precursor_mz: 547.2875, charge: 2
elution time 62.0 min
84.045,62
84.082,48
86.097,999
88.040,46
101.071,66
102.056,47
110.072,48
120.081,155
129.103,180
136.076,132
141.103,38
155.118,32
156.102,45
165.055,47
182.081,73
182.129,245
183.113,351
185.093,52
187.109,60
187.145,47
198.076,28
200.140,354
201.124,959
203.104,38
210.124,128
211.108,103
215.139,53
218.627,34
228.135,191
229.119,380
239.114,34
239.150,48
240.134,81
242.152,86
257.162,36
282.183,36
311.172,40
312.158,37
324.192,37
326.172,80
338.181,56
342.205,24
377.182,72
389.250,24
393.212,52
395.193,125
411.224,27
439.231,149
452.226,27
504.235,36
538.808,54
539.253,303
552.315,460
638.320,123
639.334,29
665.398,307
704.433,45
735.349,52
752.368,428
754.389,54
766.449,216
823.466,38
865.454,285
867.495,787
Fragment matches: 86.097 is L/I immonium | 88.040 is a1 | 136.076 is Y immonium | 182.081 is y1 | 187.109 is internal VS | 200.140 is internal IN-CO | 201.124 is a2 | 211.108 is b2-H2O | 228.135 is internal IN | 229.119 is b2 | 324.192 is b3-H2O | 338.181 is y2 | 342.205 is b3 | 452.226 is y3 | 539.253 is y4 | 638.320 is y5 | 735.349 is y6-NH3 | 752.368 is y6 | 865.454 is y7
Potential peptides:
* DIINVSNRY - 99%
PTMs: none
Calculated mass: 1092.5564 Da
Error: +3.7 ppm
Matched intensity: 50%
Bonds covered: 7 of 8
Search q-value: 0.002
Protein's organism: Homo sapiens

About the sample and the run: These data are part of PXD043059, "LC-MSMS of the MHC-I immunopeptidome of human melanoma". This one is from Homo sapiens. Experimental condition: extract: MHC class I immunoprecipitated peptides. Was there a digestion step? No, the peptides were measured without protease treatment. The mass spectrometer used for acquisition was orbitrap.